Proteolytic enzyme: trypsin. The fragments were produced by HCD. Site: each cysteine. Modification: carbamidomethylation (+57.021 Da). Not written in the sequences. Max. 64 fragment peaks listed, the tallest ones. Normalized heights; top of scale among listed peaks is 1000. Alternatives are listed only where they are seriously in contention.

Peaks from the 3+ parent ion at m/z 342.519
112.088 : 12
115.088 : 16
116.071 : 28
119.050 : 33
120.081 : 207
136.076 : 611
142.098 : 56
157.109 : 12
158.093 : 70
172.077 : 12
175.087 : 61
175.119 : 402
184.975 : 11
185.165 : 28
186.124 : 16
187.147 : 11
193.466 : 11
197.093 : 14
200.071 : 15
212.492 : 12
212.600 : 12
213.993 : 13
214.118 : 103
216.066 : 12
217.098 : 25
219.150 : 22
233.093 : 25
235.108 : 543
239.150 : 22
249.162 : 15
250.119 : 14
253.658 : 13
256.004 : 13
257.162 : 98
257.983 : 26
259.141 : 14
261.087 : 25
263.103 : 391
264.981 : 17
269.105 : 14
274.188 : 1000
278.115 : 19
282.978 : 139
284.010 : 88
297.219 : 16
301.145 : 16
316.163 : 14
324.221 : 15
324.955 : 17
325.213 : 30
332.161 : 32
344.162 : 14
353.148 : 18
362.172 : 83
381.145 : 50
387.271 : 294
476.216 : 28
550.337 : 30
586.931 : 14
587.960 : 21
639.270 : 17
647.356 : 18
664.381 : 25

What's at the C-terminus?
It is arginine (R).

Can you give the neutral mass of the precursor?
A neutral mass of 1024.535 Da follows from (m/z − 1.00728) × 3.

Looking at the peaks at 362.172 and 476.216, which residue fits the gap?
Taking the difference yields 114.044, in agreement with asparagine (N), residue mass 114.043.

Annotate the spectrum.
R-NH3 immonium at 112.088; F immonium at 120.081; Y immonium at 136.076; y_1-H2O at 157.109; y_1-NH3 at 158.093; y_1 at 175.119; int VN-CO at 186.124; int VN at 214.118; a_2 at 235.108; int NY-CO at 250.119; y_2-NH3 at 257.162; b_2 at 263.103; y_2 at 274.188; int NY at 278.115; b_3-H2O at 344.162; b_3 at 362.172; y_3 at 387.271; b_4 at 476.216; y_4 at 550.337; b_5 at 639.270; y_5-NH3 at 647.356; y_5 at 664.381

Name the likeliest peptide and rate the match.
DFVNYLVR, near certain